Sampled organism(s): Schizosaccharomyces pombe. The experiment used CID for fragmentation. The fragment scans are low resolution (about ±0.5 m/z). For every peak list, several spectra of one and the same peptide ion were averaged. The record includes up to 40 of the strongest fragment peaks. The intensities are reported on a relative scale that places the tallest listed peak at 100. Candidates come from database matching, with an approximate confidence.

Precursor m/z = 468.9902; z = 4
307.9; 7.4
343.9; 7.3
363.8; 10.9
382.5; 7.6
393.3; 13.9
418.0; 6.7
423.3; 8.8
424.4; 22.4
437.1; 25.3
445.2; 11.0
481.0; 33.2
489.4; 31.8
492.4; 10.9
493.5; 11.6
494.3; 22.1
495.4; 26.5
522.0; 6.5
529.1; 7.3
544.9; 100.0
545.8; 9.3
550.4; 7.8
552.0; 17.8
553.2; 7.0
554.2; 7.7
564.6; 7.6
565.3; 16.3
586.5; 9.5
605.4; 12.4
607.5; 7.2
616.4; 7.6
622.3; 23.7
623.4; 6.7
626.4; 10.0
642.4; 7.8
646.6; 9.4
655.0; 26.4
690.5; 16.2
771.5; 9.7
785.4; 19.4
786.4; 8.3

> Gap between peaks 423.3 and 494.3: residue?
Observed difference: 71.0. Matching residue: alanine (A). Residue mass: 71.0.

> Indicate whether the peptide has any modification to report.
No, none to report.

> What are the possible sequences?
RFHYNELQYGAALYK [99%]

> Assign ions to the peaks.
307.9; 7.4 ?
343.9; 7.3 ?
363.8; 10.9 b8+++
382.5; 7.6 ?
393.3; 13.9 y7++
418.0; 6.7 ?
423.3; 8.8 y3+
424.4; 22.4 b6++
437.1; 25.3 ?
445.2; 11.0 ?
481.0; 33.2 b7++
489.4; 31.8 ?
492.4; 10.9 ?
493.5; 11.6 ?
494.3; 22.1 y4+
495.4; 26.5 ?
522.0; 6.5 ?
529.1; 7.3 ?
544.9; 100.0 b8++
545.8; 9.3 ?
550.4; 7.8 ?
552.0; 17.8 ?
553.2; 7.0 ?
554.2; 7.7 ?
564.6; 7.6 ?
565.3; 16.3 y5+
586.5; 9.5 ?
605.4; 12.4 ?
607.5; 7.2 ?
616.4; 7.6 ?
622.3; 23.7 y6+
623.4; 6.7 y6+ 13C
626.4; 10.0 b9++ or y11-H2O++
642.4; 7.8 ?
646.6; 9.4 ?
655.0; 26.4 b10++
690.5; 16.2 b11++
771.5; 9.7 ?
785.4; 19.4 y7+ or y13++
786.4; 8.3 ?

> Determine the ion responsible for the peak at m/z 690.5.
m/z 690.5 is assigned as b11++, that is, the first 11 residues (RFHYNELQYGA), charge 2+.

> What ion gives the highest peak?
You are looking at b8++ at m/z 544.9, which corresponds to the first 8 residues (RFHYNELQ), charge 2+.

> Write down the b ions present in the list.
b6, b7, b8, b10 and b11.